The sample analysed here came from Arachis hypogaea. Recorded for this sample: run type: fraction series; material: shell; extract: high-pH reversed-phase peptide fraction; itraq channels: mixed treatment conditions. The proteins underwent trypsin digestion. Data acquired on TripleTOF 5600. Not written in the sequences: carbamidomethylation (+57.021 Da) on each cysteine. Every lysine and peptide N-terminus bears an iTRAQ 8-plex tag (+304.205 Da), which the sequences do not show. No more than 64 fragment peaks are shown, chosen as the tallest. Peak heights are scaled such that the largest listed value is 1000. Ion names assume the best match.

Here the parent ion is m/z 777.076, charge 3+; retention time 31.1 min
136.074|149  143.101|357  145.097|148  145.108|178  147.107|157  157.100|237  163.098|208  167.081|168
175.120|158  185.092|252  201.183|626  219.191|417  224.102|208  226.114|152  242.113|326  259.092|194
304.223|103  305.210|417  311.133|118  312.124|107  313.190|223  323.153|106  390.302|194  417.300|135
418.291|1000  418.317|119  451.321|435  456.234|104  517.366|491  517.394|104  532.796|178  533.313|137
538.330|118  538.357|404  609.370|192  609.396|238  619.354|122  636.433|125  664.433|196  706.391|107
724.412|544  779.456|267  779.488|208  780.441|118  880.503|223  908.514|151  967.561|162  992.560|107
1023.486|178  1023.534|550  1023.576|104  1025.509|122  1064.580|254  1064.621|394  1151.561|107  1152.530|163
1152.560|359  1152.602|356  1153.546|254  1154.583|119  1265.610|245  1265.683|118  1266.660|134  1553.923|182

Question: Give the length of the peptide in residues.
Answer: Number of residues: 16.

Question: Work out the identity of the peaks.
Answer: 224.10 (internal-PSG-H2O), 242.11 (internal-PSG), 305.21 (cleaved tag), 390.30 (a1), 418.29 (b1), 451.32 (y1), 517.37 (b2), 532.80 (y8²⁺), 538.36 (y2), 609.40 (y3), 636.43 (a3), 664.43 (b3), 706.39 (y4-H2O), 724.41 (y4), 779.46 (b4), 880.50 (y6), 908.51 (b5), 1023.53 (b6), 1064.58 (y8), 1152.56 (b7)

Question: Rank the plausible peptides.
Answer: IVFDEDEIPSGVDASK, probability 0.99

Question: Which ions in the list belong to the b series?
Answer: b1, b2, b3, b4, b5, b6 and b7.

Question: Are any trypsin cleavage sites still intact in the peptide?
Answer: None.